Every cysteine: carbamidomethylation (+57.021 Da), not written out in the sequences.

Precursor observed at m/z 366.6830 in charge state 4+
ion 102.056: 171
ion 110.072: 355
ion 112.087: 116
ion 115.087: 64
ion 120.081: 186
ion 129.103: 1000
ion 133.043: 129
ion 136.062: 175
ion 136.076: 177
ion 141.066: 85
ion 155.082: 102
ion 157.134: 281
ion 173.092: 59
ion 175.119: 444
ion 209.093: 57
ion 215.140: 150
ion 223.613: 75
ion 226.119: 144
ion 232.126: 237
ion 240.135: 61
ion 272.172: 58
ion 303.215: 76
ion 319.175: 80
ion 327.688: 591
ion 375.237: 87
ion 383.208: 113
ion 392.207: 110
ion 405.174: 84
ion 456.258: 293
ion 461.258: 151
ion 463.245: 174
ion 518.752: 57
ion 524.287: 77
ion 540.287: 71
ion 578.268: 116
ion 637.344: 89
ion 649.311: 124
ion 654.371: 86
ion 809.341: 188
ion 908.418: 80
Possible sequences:
#1 LEANKVCADCKR, very high
Elemental formula: C58H102N20O20S2; Precursor error: +0.6 ppm; Explained intensity: 33%; Bond coverage: 8 of 11; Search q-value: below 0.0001; Species: Neurospora crassa; Precursor neutral mass: 1462.703 Da
Explained peaks:
102.056: Imm-E
112.087: Imm-R-NH3
133.043: Imm-C(cam)
175.119: y_1+
215.140: a_2+
223.613: y_3-NH3++
232.126: y_3++
303.215: y_2+
405.174: y_6++
463.245: y_3+
518.752: y_8++
578.268: y_4+
649.311: y_5+
809.341: y_6+
908.418: y_7+

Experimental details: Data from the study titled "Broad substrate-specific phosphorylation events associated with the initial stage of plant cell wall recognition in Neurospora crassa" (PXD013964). The sample under study is from Neurospora crassa. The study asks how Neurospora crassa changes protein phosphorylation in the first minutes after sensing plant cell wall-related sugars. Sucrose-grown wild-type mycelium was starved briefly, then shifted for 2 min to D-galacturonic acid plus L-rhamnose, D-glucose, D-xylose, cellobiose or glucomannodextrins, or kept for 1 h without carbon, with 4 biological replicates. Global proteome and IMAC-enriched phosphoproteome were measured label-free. Recorded for this sample: strain: FGSC 2489; genotype: wild type; medium: Vogel's salts, pre-grown on 2% sucrose; treatment: D-galacturonic acid + L-rhamnose; dose: 1 mM each; time: 2 minute. Digestion protease: trypsin. The measurements were made on Q Exactive.